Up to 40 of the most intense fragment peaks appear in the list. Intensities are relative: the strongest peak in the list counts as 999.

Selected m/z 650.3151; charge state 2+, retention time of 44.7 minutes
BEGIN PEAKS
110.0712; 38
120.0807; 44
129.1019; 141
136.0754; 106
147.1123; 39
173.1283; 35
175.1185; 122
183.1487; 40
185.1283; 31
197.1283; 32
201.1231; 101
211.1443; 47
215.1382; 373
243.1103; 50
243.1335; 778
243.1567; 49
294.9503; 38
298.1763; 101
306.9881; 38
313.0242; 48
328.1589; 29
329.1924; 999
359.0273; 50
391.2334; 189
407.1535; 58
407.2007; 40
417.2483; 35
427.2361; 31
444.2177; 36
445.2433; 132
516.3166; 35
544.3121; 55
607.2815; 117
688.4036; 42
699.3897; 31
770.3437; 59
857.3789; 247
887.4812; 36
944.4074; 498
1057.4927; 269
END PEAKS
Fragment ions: Y immonium at 136.0754; internal IS-CO at 173.1283; y1 at 175.1185; internal IS at 201.1231; a2 at 215.1382; b2 at 243.1335; y3 at 329.1924; y4 at 444.2177; y5 at 607.2815; y6 at 770.3437; y7 at 857.3789; y8 at 944.4074; y9 at 1057.4927
Match: LEISSYYDPGR (0.99)
Mods: none; Chemical formula: C58H86N14O20; Theoretical neutral mass: 1298.6143 Da; Explained intensity: 71%; Organism: Homo sapiens

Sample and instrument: The material is from Homo sapiens. MS/MS fragmentation: HCD.